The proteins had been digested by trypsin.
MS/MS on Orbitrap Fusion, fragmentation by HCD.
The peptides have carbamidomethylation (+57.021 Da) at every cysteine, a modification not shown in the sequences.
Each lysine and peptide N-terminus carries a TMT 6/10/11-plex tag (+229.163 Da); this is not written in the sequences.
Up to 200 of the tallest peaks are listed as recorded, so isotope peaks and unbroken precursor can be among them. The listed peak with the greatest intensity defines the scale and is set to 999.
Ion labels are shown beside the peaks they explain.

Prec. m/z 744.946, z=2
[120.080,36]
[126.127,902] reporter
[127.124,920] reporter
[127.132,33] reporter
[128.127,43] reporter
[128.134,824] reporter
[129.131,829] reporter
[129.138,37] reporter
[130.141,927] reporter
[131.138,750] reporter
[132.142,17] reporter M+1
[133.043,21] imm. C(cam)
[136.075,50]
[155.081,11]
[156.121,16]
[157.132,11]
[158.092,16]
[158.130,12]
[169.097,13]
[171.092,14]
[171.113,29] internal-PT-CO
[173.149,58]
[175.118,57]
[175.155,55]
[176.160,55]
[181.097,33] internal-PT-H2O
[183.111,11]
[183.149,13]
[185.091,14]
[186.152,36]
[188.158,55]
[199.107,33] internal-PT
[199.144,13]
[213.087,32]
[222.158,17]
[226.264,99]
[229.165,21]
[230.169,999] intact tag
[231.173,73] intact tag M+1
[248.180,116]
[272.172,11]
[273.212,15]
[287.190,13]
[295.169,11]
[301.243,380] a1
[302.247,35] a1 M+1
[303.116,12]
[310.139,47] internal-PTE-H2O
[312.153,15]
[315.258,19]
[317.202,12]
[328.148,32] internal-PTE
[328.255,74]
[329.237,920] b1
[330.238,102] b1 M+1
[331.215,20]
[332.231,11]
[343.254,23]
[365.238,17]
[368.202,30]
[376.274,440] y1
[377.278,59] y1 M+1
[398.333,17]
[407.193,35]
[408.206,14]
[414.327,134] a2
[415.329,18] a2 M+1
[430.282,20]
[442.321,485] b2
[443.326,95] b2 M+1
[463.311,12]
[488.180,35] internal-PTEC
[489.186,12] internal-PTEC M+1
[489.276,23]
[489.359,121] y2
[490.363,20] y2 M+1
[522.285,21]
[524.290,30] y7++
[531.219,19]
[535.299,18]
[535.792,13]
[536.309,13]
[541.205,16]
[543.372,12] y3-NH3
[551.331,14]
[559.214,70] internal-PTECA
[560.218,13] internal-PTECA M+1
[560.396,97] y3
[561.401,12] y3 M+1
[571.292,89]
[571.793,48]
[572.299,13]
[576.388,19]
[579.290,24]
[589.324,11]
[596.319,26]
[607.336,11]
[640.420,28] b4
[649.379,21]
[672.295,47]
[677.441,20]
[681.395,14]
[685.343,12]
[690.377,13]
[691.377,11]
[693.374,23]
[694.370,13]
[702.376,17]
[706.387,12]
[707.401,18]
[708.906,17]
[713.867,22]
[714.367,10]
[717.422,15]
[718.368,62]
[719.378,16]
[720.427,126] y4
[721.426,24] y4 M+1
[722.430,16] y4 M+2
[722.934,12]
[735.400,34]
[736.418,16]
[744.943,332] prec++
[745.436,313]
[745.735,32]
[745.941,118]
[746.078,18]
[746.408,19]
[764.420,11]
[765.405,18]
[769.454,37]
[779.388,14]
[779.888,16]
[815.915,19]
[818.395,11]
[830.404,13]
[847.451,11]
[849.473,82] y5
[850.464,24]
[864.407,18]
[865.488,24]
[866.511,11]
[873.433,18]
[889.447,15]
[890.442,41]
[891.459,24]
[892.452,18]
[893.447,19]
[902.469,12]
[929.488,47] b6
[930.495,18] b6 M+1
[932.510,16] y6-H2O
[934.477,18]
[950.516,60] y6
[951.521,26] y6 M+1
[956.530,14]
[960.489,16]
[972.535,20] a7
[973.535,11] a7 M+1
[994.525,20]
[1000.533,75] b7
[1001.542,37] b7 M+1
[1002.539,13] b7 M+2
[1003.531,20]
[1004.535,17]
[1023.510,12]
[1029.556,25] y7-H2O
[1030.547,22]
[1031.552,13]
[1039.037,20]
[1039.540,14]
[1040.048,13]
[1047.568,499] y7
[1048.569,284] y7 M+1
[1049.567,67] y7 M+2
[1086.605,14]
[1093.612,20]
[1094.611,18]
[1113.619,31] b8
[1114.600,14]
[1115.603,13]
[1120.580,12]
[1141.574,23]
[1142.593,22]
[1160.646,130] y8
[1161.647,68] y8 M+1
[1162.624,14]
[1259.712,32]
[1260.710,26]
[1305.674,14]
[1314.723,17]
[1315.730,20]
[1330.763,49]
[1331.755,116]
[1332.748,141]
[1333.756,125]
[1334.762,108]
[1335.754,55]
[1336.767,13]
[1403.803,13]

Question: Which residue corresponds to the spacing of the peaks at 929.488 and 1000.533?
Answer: Gap 71.045: alanine (A), residue mass 71.037.

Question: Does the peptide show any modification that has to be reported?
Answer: No modification to report.

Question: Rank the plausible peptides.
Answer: VIPTECAIK, probability 0.99

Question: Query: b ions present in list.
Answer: b1, b2, b4, b6, b7 and b8.